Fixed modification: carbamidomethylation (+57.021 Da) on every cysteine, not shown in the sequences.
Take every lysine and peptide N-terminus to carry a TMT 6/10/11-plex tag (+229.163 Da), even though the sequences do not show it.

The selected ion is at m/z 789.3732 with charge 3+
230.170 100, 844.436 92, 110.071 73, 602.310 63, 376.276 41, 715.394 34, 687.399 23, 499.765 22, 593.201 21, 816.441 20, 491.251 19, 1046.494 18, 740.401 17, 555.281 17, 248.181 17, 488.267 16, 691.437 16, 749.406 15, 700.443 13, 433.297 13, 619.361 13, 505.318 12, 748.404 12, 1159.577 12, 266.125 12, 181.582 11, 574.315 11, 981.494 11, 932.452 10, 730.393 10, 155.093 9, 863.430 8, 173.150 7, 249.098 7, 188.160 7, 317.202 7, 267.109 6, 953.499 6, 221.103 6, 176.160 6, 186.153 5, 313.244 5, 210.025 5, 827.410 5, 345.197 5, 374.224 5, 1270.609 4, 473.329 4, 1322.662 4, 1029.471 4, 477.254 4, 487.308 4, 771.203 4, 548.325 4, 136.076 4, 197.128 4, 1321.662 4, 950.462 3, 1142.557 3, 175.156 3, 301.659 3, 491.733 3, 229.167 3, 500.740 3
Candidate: SGNNLEHQLNS[+79.9663]DENEK
Est. probability: 99%
Other possibilities: none close
Mods: phosphorylation on S11; Chemical formula: C88[13C]8H155N26[15N]2O39P; Error: +1.0 ppm; Cleavages seen: 13 of 15; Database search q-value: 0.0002; Protein match: Uncharacterized protein (PF3D7_0504800, C0H4C4); Location: 1127-1142; Taxon: Plasmodium falciparum; Neutral mass: 2365.098 Da; Residues whose order the peaks leave open: L9-S11
Fragment annotation: {"y1": 376.276, "y2": 505.318, "y3": 619.361, "y4": 748.404, "y5": 863.430, "b1": 317.202, "b2": 374.224, "b3": 488.267, "b4": 602.310, "b5": 715.394, "b6": 844.436, "b7": 981.494, "b7^2": 491.251, "b8^2": 555.281, "y2-H2O": 487.308, "y4-H2O": 730.393, "y6-H3PO4": 932.452, "y7-H3PO4": 1046.494, "y8-H3PO4": 1159.577, "b6-NH3": 827.410, "a4": 574.315, "a5": 687.399, "a6": 816.441, "a7": 953.499, "int EH-H2O": 249.098, "int HQ": 266.125, "int EH": 267.109, "H immonium": 110.071, "tag ion": 230.170}

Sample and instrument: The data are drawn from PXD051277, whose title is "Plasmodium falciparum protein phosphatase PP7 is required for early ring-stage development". Source organism: Plasmodium falciparum 3D7. Sample details: strain: 3D7 DiCre PP7-HA:loxP; material: schizonts (saponin-lysed parasite pellet); medium: RPMI 1640 with Albumax II in human erythrocytes; extract: SMOAC phosphopeptide enrichment, basic reversed-phase fractionation; tmt channels: vehicle (DMSO) vs rapamycin-induced PP7 disruption, 5 each; fraction: fraction 4. Proteolysis was carried out with trypsin. Spectra were recorded on Orbitrap Eclipse using HCD fragmentation.